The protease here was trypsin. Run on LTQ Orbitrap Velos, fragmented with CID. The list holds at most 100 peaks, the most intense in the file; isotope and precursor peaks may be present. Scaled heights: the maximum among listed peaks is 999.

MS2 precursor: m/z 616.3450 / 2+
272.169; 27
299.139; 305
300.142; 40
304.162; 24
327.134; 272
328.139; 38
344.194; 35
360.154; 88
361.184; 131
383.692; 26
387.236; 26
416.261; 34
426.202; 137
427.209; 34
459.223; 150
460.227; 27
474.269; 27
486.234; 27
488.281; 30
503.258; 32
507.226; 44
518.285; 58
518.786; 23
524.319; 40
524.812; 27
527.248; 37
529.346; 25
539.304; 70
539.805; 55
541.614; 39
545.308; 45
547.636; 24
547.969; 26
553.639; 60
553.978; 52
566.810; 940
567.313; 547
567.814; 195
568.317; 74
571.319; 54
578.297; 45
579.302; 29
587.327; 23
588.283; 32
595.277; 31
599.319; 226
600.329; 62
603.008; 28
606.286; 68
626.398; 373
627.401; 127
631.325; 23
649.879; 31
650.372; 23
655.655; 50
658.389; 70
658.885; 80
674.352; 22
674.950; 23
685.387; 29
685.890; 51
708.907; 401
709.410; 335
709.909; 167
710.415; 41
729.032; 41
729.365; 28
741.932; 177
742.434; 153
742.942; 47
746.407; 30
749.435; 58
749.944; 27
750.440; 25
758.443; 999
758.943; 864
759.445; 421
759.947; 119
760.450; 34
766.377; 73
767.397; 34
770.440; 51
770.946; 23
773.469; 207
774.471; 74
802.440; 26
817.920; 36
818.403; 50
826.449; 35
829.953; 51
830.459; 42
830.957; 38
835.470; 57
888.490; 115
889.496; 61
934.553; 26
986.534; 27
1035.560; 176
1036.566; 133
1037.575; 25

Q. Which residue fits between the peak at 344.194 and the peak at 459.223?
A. Subtraction gives 115.029, which matches the residue mass of aspartate (D) (115.027).

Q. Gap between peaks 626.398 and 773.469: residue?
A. Gap 147.071: phenylalanine (F), residue mass 147.068.

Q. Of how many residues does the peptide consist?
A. 11 residues in total.

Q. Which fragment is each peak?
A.
y4	416.261
y5	529.346
y6	626.398
y7	773.469
y7^2+	387.236
y8	888.490
y9	1035.560
y9^2+	518.285
y10^2+	566.810
b3	344.194
b4	459.223
b5	606.286
b9	986.534
b5-H2O	588.283
a5	578.297
int. PFD	360.154
int. PFDF	507.226
b4 13C	460.227
y9^2+ 13C	518.786
y10^2+ 13C	567.313
y10^2+ 13C2	567.814
y10^2+ 13C3	568.317
a5 13C	579.302
y6 13C	627.401
y7 13C	774.471
y8 13C	889.496
y9 13C	1036.566
y9 13C2	1037.575

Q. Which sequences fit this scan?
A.
#1 VPFDFPLGLAR, probability 0.99

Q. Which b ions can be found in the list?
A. b3, b4, b5 and b9.

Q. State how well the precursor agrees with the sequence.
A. That is an error of -0.5 ppm, since the calculated m/z is 616.3453.

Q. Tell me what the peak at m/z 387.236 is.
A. m/z 387.236 represents y7^2+, namely the last 7 residues (FPLGLAR), charge 2+.

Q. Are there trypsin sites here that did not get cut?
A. No missed cleavages.